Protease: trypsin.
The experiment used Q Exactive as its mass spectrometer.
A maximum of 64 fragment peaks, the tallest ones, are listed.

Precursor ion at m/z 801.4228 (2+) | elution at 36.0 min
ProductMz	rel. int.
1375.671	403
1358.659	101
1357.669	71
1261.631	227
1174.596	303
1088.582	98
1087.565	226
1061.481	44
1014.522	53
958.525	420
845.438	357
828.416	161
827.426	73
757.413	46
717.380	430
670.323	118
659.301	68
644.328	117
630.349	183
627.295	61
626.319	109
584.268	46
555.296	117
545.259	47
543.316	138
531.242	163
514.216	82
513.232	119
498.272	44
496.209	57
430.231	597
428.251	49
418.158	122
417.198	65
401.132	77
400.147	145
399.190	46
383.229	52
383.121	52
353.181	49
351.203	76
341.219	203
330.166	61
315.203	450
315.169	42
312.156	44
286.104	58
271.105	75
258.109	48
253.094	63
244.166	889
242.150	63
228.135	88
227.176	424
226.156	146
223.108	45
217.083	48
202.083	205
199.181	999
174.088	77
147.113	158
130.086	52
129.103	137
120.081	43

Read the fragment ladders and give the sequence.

The precursor, m/z 801.4228 with charge state 2+, has neutral mass 1600.831 Da.

Take water plus a proton (19.018) as the start and read the y series from the C-terminus:
y1 147.113: +128.095 = K
y2 244.166: +97.053 = P
y3 315.203: +71.037 = A
y4 430.231: +115.028 = a mass that would fit D
y5 543.316: +113.085 = L/I
y6 630.349: +87.033 = S
y7 717.380: +87.031 = S
y8 845.438: +128.058 = Q
y9 958.525: +113.087 = L/I
y10 1087.565: +129.040 = E
y11 1174.596: +87.031 = S
y12 1261.631: +87.035 = S
y13 1375.671: +114.040 = N
MH+ - last y ion: 226.17 = a mass that would fit L/I + L/I

The b-ion series, read from the N-terminus, with a start of 1.007 (one proton):
b2 227.176: +226.169 = a mass that would fit L/I + L/I
b3 341.219: +114.043 = N
b4 428.251: +87.032 = S
b6 644.328: +216.077 = maybe D + T, or E + S; order not shown
b7 757.413: +113.085 = L/I

What the steps support is [226.169]NSSELQSSL[115.028]APK; they leave the rest open. Leu and Ile weigh the same, so both are written L.

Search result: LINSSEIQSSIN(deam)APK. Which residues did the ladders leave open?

226.169 Da is LI, whose residues add up to 226.168.
115.028 Da is N(deam), whose residues add up to 115.027.
Calculated mass 1600.831 Da; observed 1600.831 Da.

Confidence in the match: secure, 99%
Fragment assignments: 199.181 a2+ | 244.166 y2+ | 430.231 y4+ | 315.203 y3+ | 717.380 y7+ | 227.176 b2+ | 958.525 y9+ | 1375.671 y13+ | 845.438 y8+ | 1174.596 y11+ | 1261.631 y12+ | 1087.565 y10+ | 202.083 internal NS | 341.219 b3+ | 630.349 y6+ | 828.416 y8-NH3+ | 147.113 y1+ | 226.156 y2-H2O+ | 543.316 y5+ | 129.103 y1-H2O+ | 418.158 internal NSSE | 644.328 b6+ | 626.319 b6-H2O+ | 228.135 internal IN | 174.088 internal NS-CO | 827.426 y8-H2O+ | 1357.669 y13-H2O+ | 417.198 internal SSEI | 242.150 internal IQ | 330.166 internal SEI | 627.295 b6-NH3+ | 130.086 y1-NH3+ | 428.251 b4+ | 217.083 internal SE | 757.413 b7+ | 312.156 internal SEI-H2O | 315.169 internal INS